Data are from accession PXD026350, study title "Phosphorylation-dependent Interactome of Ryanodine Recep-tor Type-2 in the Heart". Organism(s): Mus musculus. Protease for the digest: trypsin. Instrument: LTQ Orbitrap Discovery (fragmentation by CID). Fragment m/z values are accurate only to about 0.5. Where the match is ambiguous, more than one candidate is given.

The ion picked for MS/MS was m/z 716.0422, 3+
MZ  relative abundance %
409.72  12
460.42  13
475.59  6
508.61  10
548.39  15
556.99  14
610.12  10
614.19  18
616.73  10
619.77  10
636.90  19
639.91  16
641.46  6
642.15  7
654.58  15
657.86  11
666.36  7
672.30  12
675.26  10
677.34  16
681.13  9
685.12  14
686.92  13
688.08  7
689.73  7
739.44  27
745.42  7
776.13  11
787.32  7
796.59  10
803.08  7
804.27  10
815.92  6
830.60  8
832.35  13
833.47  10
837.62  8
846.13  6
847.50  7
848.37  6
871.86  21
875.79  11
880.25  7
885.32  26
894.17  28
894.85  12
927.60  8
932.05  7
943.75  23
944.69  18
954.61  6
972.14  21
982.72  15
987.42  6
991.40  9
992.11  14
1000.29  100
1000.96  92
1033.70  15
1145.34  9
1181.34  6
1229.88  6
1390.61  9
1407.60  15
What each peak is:
| m/z | ion |
|---|---|
| 832.35 | y7 |
| 460.42 | y8^2 |
| 1407.60 | y13 |
| 739.44 | b7 |
| 614.19 | b12^2 |
| 657.86 | b13^2 |
| 894.85 | b17^2 |
| 1000.29 | b19^2 |
| 1390.61 | y13-NH3 |
| 548.39 | b11-H2O^2 |
| 991.40 | b19-H2O^2 |
What it could be:
- [Carbamidomethyl]-VKAVNAVGTSENSQESEVIK	0.60
Precursor neutral mass: 2145.105 Da